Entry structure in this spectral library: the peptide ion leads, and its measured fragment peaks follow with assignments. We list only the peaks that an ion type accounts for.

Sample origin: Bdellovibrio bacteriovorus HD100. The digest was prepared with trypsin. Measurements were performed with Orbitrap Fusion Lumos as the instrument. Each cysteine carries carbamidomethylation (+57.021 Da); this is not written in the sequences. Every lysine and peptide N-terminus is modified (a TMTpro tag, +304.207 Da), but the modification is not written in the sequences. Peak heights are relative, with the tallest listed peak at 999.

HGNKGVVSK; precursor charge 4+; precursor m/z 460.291
• 110.071;206 <H immonium>
• 221.640;167 <b1^2>
• 250.151;85 <b2^2>
• 305.214;217 <cleaved tag>
• 307.172;221 <b3^2>
• 349.218;307 <b4^3>
• 368.225;999 <b5^3>
• 401.247;67 <b6^3>
• 442.272;86 <b1>
• 451.320;314 <y1>
• 538.351;474 <y2>
• 551.834;136 <b5^2>
• 601.369;67 <b6^2>
• 637.420;259 <y3>
• 661.394;51 <int. GNKG>
• 793.511;27 <y5>
Estimated probability: 0.99

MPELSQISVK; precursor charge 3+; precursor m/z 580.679
• 201.123;37 <int. LS>
• 216.097;124 <int. SQ>
• 227.101;46 <int. PE>
• 305.213;88 <cleaved tag>
• 340.186;26 <int. PEL>
• 408.260;58 <a1>
• 436.254;711 <b1>
• 451.319;734 <y1>
• 533.307;11 <b2>
• 550.387;240 <y2>
• 555.276;11 <int. PELSQ>
• 619.408;36 <y3-18>
• 634.354;51 <a3>
• 637.419;699 <y3>
• 662.348;999 <b3>
• 747.438;48 <a4>
• 750.503;153 <y4>
• 757.416;19 <b4-18>
• 775.432;286 <b4>
• 834.465;14 <a5>
• 844.452;156 <b5-18>
• 862.461;111 <b5>
• 962.529;18 <a6>
• 963.528;20 <a6 13C>
• 972.510;50 <b6-18>
• 990.522;115 <b6>
Estimated probability: 0.99

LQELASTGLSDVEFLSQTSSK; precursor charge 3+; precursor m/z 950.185
• 216.097;70 <int. SQ>
• 261.158;85 <int. FL>
• 302.135;86 <int. SDV>
• 305.214;128 <cleaved tag>
• 317.145;93 <int. SQT>
• 373.171;99 <int. GLSD>
• 376.185;71 <int. VEF>
• 418.296;164 <b1>
• 451.318;507 <y1>
• 538.350;615 <y2>
• 546.355;193 <b2>
• 625.382;974 <y3>
• 675.396;426 <b3>
• 708.420;111 <y4-18>
• 726.430;953 <y4>
• 788.479;547 <b4>
• 836.482;70 <y5-18>
• 837.464;136 <y5-17>
• 841.514;67 <b5-18>
• 854.490;230 <y5>
• 859.516;999 <b5>
• 923.514;171 <y6-18>
• 941.520;679 <y6>
• 946.551;444 <b6>
• 1029.585;170 <b7-18>
• 1036.588;94 <y7-18>
• 1047.596;250 <b7>
• 1054.606;234 <y7>
• 1086.601;105 <b8-18>
• 1104.617;354 <b8>
• 1189.705;77 <a9>
• 1217.704;241 <b9>
• 1304.728;97 <b10>
• 1312.709;102 <y9-18>
• 1419.758;325 <b11>
• 1518.820;90 <b12>
• 1631.840;81 <y12>
• 1647.869;136 <b13>
• 1794.934;77 <b14>
Estimated probability: 0.99

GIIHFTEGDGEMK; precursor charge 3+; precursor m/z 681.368
• 110.071;417 <H immonium>
• 231.112;21 <int. FT-18>
• 249.123;23 <int. FT>
• 251.150;22 <int. IH>
• 257.139;27 <int. HF-28>
• 285.134;48 <int. HF>
• 305.214;50 <cleaved tag>
• 362.235;81 <b1>
• 363.234;619 <b4^2>
• 436.769;112 <b5^2>
• 447.324;53 <a2>
• 451.319;232 <y1>
• 475.319;417 <b2>
• 478.287;138 <b6-18^2>
• 487.292;136 <b6^2>
• 542.810;50 <b7-18^2>
• 551.812;54 <b7^2>
• 560.408;67 <a3>
• 580.322;35 <b8^2>
• 582.359;229 <y2>
• 588.403;999 <b3>
• 628.832;25 <b9-18^2>
• 637.837;93 <b9^2>
• 666.348;37 <b10^2>
• 675.362;45 <precursor-18^3>
• 697.467;72 <a4>
• 711.402;62 <y3>
• 721.866;18 <b11-18^2>
• 725.462;197 <b4>
• 727.846;37 <y10^2>
• 730.868;47 <b11^2>
• 750.411;16 <y4-18>
• 768.423;205 <y4>
• 844.536;20 <a5>
• 872.532;35 <b5>
• 883.448;72 <y5>
• 922.462;18 <y6-18>
• 940.470;182 <y6>
• 1051.503;34 <y7-18>
• 1069.512;95 <y7>
• 1102.629;14 <b7>
• 1152.551;24 <y8-18>
• 1170.561;140 <y8>
• 1274.664;15 <b9>
• 1299.609;20 <y9-18>
• 1317.626;45 <y9>
• 1454.697;15 <y10>
Estimated probability: 0.99